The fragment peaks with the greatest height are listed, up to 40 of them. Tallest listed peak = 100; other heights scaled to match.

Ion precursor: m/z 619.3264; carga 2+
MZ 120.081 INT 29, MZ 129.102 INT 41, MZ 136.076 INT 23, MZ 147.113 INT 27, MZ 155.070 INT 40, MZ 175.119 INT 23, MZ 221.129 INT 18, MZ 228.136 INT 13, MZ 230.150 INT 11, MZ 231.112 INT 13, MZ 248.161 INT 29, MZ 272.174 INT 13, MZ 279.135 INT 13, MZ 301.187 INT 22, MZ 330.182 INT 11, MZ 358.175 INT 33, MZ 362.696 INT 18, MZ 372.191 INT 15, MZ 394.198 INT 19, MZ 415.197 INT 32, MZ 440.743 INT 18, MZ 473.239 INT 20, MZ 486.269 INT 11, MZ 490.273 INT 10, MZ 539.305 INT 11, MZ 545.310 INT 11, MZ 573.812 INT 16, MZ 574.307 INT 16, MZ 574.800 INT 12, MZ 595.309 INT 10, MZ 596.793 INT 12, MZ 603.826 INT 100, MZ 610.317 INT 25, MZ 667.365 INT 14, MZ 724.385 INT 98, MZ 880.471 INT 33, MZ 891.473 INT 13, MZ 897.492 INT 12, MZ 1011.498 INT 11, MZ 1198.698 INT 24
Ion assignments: 120.081 Imm-F | 175.119 y1 | 228.136 int NL | 231.112 a2 | 330.182 a3 | 358.175 b3 | 362.696 y7++ | 415.197 b4 | 440.743 y9++ | 490.273 y10++ | 539.305 y4 | 610.317 prec-H2O++ | 667.365 y6 | 724.385 y7 | 880.471 y9
What it could be:
  [-17.0265]-QFVGVGGAHNLR - 99%
Modified residues: cyclisation to pyroglutamate on the N-terminus | Formula: C55H84N18O15 | Calculated monoisotopic mass: 1236.6364 Da | Error: +1.5 ppm | Intensity explained: 41% | Bonds covered: 7 of 11 | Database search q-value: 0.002 | Residues the ladder does not order: Q1-F2, G7-A8, H9-L11

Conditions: Protease: trypsin. Tandem mass spectra were obtained on LTQ Orbitrap Elite by means of HCD fragmentation.